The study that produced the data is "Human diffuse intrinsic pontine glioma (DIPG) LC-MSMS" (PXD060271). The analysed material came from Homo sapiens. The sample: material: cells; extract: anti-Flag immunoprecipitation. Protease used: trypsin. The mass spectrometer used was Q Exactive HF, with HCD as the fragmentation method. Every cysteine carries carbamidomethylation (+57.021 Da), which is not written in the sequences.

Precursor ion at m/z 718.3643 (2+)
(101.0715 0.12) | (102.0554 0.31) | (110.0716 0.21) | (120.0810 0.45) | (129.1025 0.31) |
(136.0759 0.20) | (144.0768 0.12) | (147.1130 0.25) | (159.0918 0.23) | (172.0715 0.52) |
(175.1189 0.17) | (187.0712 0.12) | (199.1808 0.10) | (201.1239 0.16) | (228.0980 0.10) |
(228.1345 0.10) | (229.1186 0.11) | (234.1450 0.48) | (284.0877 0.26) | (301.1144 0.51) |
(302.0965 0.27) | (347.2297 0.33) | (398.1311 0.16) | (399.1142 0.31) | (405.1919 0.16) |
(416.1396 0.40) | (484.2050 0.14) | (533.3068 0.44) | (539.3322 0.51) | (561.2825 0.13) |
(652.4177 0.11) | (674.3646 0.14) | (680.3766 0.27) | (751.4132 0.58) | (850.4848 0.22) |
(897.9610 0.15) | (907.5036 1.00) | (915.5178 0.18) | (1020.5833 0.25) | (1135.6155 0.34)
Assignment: NGEDLGVAFWISK (prob. 99%)
Precursor error: -0.2 ppm; Bond coverage: 11 of 12; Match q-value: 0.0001; Protein: Heterogeneous nuclear ribonucleoprotein U-like protein 2 (HNRNPUL2, Q1KMD3); Organism: Homo sapiens; Order not fixed by the main ion series: N1-G2
Assigned peaks: 907.50 = y8+ | 751.41 = y6+ | 172.07 = b2+ | 301.11 = b3+ | 234.15 = y2+ | 120.08 = F immonium | 533.31 = y4+ | 416.14 = b4+ | 1135.62 = y10+ | 347.23 = y3+ | 129.10 = y1-H2O+ | 102.06 = E immonium | 399.11 = b4-NH3+ | 302.10 = internal GED | 680.38 = y5+ | 284.09 = b3-NH3+ | 1020.58 = y9+ | 147.11 = y1+ | 159.09 = W immonium | 850.48 = y7+ | 201.12 = internal IS | 398.13 = b4-H2O+ | 405.19 = internal AFW | 144.08 = a2+ | 187.07 = internal GE | 229.12 = internal DL | 228.13 = internal GVA